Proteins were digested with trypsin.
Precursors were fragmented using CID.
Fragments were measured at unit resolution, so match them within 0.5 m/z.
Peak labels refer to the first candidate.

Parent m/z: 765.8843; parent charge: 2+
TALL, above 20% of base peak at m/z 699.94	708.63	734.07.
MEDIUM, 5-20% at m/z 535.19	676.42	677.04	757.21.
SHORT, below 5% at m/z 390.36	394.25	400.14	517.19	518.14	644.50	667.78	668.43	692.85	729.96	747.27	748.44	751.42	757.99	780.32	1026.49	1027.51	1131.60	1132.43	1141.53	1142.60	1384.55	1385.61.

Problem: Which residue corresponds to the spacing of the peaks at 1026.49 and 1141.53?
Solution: For a gap of 115.04, the match is aspartate (D), with residue mass 115.03.

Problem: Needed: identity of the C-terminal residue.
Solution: K (lysine).

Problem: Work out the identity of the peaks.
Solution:
708.63 y12++
757.21 parent-H2O++
1141.53 b10
390.36 y3
1142.60 b10 isotope
1026.49 b9
1027.51 b9 isotope

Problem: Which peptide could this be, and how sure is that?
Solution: DQRPIAVM[+15.9949]VDNEK (prob. 99%)

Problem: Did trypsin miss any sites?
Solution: No missed cleavages.